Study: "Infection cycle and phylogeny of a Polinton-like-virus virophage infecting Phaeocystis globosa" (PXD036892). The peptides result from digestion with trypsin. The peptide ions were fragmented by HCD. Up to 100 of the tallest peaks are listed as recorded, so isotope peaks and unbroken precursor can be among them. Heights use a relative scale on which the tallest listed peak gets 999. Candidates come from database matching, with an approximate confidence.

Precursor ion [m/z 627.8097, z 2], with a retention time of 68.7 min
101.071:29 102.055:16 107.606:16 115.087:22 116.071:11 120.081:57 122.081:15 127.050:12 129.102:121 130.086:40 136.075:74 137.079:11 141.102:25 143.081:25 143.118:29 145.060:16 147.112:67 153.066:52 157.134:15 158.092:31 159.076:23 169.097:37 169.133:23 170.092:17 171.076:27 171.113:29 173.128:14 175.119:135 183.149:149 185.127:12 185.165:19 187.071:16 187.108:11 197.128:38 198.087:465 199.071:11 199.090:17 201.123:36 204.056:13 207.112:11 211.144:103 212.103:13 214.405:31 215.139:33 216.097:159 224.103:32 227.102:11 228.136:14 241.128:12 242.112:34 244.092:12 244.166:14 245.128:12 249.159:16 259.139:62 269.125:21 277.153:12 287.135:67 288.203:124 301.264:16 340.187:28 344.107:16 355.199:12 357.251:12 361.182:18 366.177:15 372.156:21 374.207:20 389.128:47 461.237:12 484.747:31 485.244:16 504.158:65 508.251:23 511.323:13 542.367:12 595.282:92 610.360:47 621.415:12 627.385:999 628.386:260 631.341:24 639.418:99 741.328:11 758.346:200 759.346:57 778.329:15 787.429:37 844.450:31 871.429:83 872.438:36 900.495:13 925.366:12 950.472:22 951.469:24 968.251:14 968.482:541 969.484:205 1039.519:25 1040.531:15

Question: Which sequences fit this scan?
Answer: GSAAPLYSFGER
Match confidence: almost certain, 99%

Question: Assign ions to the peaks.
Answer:
175.119  y1
361.182  y3
508.251  y4
595.282  y5
758.346  y6
871.429  y7
968.482  y8
484.747  y8++
1039.519  y9
145.060  b2
216.097  b3
287.135  b4
158.092  y1-NH3
950.472  y8-H2O
127.050  b2-H2O
198.087  b3-H2O
269.125  b4-H2O
366.177  b5-H2O
259.139  a4
115.087  internal-AA-CO
141.102  internal-AP-CO
143.081  internal-AA
159.076  internal-SA
169.097  internal-AP
183.149  internal-PL-CO
187.071  internal-GE
211.144  internal-PL
249.159  internal-LY-CO
277.153  internal-LY
374.207  internal-PLY
461.237  internal-PLYS
102.055  E immonium
120.081  F immonium
136.075  Y immonium
137.079  Y immonium 13C
199.090  b3-H2O 13C
485.244  y8++ 13C
759.346  y6 13C
872.438  y7 13C
951.469  y8-H2O 13C
969.484  y8 13C
1040.531  y9 13C

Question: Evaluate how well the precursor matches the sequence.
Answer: The m/z calculates to 627.8093, so the error is +0.6 ppm.

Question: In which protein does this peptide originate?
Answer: Acetyl-CoA carboxylase (PANT1444_LOCUS14219, A0A7S0EWT1, Phaeocystis antarctica), residues 29 to 40.

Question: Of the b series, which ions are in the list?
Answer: b2, b3 and b4.

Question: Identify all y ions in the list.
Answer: y1, y3, y4, y5, y6, y7, y8 and y9.